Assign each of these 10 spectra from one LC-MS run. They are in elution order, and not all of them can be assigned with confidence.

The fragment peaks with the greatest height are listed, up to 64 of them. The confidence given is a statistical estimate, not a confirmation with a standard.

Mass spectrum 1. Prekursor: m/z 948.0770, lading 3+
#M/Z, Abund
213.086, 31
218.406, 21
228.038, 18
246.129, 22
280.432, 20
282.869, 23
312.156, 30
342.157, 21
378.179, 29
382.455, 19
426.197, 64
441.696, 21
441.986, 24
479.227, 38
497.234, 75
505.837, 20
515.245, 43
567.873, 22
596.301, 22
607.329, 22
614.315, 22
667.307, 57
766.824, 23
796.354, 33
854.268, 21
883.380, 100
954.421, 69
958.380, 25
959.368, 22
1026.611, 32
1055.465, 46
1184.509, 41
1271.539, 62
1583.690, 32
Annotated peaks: y3 at 378.179, y4 at 479.227, y6 at 667.307, y7 at 796.354, y8 at 883.380, y9 at 954.421, y10 at 1055.465, y11 at 1184.509, y12 at 1271.539, b6 at 515.245, b7 at 614.315, b5-H2O at 426.197, b6-H2O at 497.234, b7-H2O at 596.301, internal-DP at 213.086, internal-PDV at 312.156
Possible identities:
- SVDAAAVTSDNNDPDVSETASESTTC(cam)AK [90%]

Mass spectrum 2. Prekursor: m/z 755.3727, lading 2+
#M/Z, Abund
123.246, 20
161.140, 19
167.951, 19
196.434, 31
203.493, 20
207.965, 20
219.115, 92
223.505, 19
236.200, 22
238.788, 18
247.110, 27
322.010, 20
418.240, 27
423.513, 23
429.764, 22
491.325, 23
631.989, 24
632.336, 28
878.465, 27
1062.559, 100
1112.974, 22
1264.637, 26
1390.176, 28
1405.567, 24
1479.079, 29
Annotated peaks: y4 at 418.240, y6 at 632.336, y8 at 878.465, y10 at 1062.559, b2 at 247.110, a2 at 219.115
Possible identities:
- M(ox)VSNPSFVVDGVSR [90%]

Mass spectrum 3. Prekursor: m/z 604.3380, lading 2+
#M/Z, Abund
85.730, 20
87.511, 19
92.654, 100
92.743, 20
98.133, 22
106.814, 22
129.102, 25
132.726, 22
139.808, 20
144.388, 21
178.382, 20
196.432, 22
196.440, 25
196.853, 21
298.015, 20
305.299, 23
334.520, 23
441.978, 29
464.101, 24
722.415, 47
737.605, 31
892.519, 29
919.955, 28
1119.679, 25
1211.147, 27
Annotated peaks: y6 at 722.415, y8 at 892.519
Possible identities:
- VSEGLATYVLR [60%]
- other [40%]

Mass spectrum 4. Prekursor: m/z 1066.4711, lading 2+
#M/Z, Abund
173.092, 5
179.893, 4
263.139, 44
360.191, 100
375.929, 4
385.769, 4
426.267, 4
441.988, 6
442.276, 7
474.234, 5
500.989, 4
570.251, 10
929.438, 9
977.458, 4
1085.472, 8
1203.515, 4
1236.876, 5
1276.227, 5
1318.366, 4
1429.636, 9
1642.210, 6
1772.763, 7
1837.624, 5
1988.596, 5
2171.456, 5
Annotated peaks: y2 at 263.139, y3 at 360.191, y4 at 474.234, y8 at 929.438, b13 at 1203.515, b18 at 1772.763, internal-PTQEN at 570.251
Possible identities:
- GNGDAVSSPTDTTPTQENPPF [60%]
- other [40%]

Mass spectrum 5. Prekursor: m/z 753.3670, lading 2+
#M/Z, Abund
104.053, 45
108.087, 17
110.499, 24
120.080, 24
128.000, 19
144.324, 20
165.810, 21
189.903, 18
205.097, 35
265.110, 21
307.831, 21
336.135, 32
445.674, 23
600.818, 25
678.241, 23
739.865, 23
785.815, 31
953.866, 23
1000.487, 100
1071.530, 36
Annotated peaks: y9 at 1000.487, y10 at 1071.530, b2 at 205.097, b3 at 336.135, M immonium at 104.053, F immonium at 120.080
Possible identities:
- FGMVAPDVQIEDGK [90%]

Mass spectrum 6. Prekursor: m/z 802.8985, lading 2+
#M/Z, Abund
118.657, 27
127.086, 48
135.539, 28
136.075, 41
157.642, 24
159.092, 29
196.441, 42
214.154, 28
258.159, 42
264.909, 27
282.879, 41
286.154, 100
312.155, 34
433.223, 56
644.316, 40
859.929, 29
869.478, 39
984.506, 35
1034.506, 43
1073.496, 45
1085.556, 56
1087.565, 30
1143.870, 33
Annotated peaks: y6 at 644.316, y10 at 1073.496, b2 at 286.154, b3 at 433.223, a2 at 258.159, W immonium at 159.092
Possible identities:
- VWFVSNIDGTHMAK [90%]

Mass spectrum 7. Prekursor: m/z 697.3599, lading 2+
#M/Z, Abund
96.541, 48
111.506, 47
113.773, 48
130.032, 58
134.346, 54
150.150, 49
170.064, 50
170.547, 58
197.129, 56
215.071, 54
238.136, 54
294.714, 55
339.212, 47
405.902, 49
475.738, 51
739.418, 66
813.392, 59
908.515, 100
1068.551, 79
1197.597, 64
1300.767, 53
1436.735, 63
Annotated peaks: y8 at 908.515, y9 at 1068.551, y10 at 1197.597, b2 at 197.129
Possible identities:
- VPEC(cam)LYSLGSLR [90%]

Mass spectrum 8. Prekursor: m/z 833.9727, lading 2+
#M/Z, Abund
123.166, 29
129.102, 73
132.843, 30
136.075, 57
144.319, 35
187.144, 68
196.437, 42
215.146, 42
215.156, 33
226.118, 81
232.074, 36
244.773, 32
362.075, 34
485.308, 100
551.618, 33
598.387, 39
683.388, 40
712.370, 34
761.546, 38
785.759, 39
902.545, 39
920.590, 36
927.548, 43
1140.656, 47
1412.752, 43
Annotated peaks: y4 at 485.308, y5 at 598.387, y8 at 927.548, y10 at 1140.656, y12 2+ at 683.388, y1-H2O at 129.102, a2 at 187.144
Possible identities:
- TLSPQNVEVTLPQIK [90%]

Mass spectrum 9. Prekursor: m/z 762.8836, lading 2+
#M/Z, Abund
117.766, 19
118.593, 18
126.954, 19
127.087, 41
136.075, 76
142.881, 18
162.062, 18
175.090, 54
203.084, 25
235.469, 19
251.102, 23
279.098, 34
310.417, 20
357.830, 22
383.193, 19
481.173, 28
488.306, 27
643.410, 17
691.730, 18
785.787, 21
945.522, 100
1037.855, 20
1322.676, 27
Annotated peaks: y4 at 488.306, y8 at 945.522, y11 at 1322.676, b2 at 203.084, b4 at 481.173, a2 at 175.090, internal-YD-CO at 251.102, internal-YD at 279.098, Y immonium at 136.075
Possible identities:
- AMYDVSLQEDILK [90%]

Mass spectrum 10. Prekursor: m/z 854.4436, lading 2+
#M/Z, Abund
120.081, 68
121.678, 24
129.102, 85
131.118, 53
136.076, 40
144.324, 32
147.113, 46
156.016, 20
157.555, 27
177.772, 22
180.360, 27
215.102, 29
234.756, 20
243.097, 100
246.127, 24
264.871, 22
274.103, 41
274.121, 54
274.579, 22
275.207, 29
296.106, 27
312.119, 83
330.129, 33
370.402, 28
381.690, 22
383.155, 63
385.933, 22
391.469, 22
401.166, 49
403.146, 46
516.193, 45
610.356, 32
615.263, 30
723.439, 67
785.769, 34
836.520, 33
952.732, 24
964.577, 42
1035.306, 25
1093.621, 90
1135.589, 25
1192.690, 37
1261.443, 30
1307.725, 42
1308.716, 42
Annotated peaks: y1 at 147.113, y2 at 275.207, y5 at 610.356, y6 at 723.439, y7 at 836.520, y8 at 964.577, y9 at 1093.621, y10 at 1192.690, y11 at 1307.725, b2 at 243.097, b3 at 330.129, b4 at 401.166, b5 at 516.193, b6 at 615.263, y1-H2O at 129.102, b3-H2O at 312.119, b4-H2O at 383.155, a2 at 215.102, internal-SAD at 274.103, internal-ESAD at 403.146, F immonium at 120.081
Possible identities:
- (ac)-AESADVEQLLTSFKK [99%]

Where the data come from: Material from Sparus aurata was analysed. Conditions of this sample: material: skin mucus; treatment: hypoxia. The peptides come from proteins digested with trypsin. The experiment used Q Exactive as its mass spectrometer.